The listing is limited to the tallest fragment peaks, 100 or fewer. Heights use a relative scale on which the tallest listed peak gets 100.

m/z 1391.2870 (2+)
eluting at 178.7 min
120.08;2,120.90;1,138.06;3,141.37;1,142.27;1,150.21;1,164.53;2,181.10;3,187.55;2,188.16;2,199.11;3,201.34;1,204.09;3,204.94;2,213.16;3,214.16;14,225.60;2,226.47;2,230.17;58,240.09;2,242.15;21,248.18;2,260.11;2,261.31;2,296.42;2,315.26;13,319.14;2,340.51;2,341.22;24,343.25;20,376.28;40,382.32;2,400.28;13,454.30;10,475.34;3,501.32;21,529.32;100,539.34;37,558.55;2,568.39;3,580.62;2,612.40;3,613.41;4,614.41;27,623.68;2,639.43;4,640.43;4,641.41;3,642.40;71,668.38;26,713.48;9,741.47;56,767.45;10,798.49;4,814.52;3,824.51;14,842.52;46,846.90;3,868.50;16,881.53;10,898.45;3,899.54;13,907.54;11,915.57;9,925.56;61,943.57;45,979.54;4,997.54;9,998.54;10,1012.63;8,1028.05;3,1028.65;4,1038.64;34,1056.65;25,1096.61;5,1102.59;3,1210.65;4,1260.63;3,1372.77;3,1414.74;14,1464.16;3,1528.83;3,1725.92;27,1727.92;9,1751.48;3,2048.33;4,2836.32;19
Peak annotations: 120.08 (imm. F), 181.10 (PT-H2O internal), 199.11 (PT internal), 213.16 (IV internal), 230.17 (whole tag), 315.26 (a1+), 319.14 (GFN internal), 343.25 (b1+), 376.28 (y1+), 400.28 (b2+), 501.32 (a3+), 529.32 (b3+), 539.34 (y2+), 614.41 (a4+), 642.40 (b4+), 668.38 (y3+), 713.48 (a5+), 741.47 (b5+), 767.45 (y4+), 814.52 (a6+), 824.51 (b6-H2O+), 842.52 (b6+), 868.50 (y5+), 915.57 (a7+), 925.56 (b7-H2O+), 943.57 (b7+), 979.54 (y6-H2O+), 997.54 (y6+), 998.54 (y6+ isotope), 1028.65 (a8+), 1038.64 (b8-H2O+), 1056.65 (b8+), 1096.61 (y7+), 1210.65 (y8+), 1414.74 (y10+), 1725.92 (y13+)
Assignment: [TMT6plex]-LGEIVTTIPTIGFNVETVEYK[TMT6plex] - secure, 99%
Calculated monoisotopic mass: 2780.5617 Da | Cleavages seen: 17 of 20 | Neutral mass: 2780.559 Da

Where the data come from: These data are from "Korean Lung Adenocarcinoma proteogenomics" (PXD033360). The origin of the sample is Homo sapiens. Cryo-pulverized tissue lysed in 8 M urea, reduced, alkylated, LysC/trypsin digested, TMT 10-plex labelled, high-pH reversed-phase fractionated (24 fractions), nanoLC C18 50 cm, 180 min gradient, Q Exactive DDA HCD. Recorded for this sample: material: lung tissue; clinical group: never-smoker lung adenocarcinoma without EGFR or ALK alteration; extract: tryptic peptides, high-pH reversed-phase fraction, global proteome; fraction: 21. Proteolytic enzyme: trypsin. Instrument: Q Exactive (fragmentation by HCD).